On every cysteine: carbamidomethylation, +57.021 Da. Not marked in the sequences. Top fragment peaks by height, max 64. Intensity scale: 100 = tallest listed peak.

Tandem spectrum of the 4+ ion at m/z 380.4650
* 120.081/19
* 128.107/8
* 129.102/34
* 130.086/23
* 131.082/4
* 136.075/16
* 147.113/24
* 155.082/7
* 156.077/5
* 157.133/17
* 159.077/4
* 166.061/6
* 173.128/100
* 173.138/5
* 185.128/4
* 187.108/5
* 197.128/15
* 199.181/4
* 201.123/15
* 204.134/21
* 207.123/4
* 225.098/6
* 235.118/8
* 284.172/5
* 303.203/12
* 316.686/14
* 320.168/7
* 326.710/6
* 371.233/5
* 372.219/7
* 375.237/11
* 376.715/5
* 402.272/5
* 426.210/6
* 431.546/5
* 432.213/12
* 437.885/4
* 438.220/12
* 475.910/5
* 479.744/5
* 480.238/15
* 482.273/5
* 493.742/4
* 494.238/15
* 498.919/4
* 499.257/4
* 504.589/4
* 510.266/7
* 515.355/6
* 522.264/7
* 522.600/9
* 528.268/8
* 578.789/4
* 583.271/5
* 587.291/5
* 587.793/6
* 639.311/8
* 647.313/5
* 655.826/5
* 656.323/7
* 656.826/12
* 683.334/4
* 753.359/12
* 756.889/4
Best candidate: QIREENPHIVVGK, high
PTMs: none
Formula: C66H111N21O20
Calculated mass: 1517.8314 Da
Precursor mass error: -0.3 ppm
Share of listed intensity explained: 30%
Bonds covered: 7 of 12
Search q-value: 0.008
Source protein: Dedicator of cytokinesis protein 1 isoform X1 (LOC113495489, A0A7E5VP45)
Organism: Trichoplusia ni
Residues the ladder does not order: Q1-N6
Peak assignments:
* 120.081/19 "unknown"
* 128.107/8 "unknown"
* 129.102/34 "y1-H2O"
* 130.086/23 "y1-NH3"
* 131.082/4 "unknown"
* 136.075/16 "unknown"
* 147.113/24 "y1"
* 155.082/7 "unknown"
* 156.077/5 "unknown"
* 157.133/17 "unknown"
* 159.077/4 "unknown"
* 166.061/6 "unknown"
* 173.128/100 "unknown"
* 173.138/5 "unknown"
* 185.128/4 "unknown"
* 187.108/5 "y2-NH3"
* 197.128/15 "unknown"
* 199.181/4 "unknown"
* 201.123/15 "unknown"
* 204.134/21 "y2"
* 207.123/4 "unknown"
* 225.098/6 "unknown"
* 235.118/8 "unknown"
* 284.172/5 "unknown"
* 303.203/12 "y3"
* 316.686/14 "unknown"
* 320.168/7 "unknown"
* 326.710/6 "y6++"
* 371.233/5 "unknown"
* 372.219/7 "unknown"
* 375.237/11 "y7++"
* 376.715/5 "unknown"
* 402.272/5 "y4"
* 426.210/6 "unknown"
* 431.546/5 "unknown"
* 432.213/12 "unknown"
* 437.885/4 "unknown"
* 438.220/12 "unknown"
* 475.910/5 "unknown"
* 479.744/5 "unknown"
* 480.238/15 "unknown"
* 482.273/5 "unknown"
* 493.742/4 "b8-H2O++"
* 494.238/15 "b8-NH3++"
* 498.919/4 "unknown"
* 499.257/4 "unknown"
* 504.589/4 "unknown"
* 510.266/7 "b4-NH3"
* 515.355/6 "y5"
* 522.264/7 "unknown"
* 522.600/9 "unknown"
* 528.268/8 "unknown"
* 578.789/4 "unknown"
* 583.271/5 "unknown"
* 587.291/5 "unknown"
* 587.793/6 "unknown"
* 639.311/8 "b5-NH3"
* 647.313/5 "unknown"
* 655.826/5 "unknown"
* 656.323/7 "unknown"
* 656.826/12 "unknown"
* 683.334/4 "unknown"
* 753.359/12 "b6-NH3"
* 756.889/4 "unknown"

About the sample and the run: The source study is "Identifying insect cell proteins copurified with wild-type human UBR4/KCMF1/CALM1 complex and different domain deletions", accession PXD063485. The sample material stems from Trichoplusia ni. Conditions of this sample: strain: High Five cells; material: purified recombinant human UBR4/KCMF1/CALM1 complex with copurified insect proteins; extract: HisTrap affinity and size-exclusion purification. Proteolysis: trypsin. Instrument and fragmentation method: Orbitrap Exploris 480, HCD.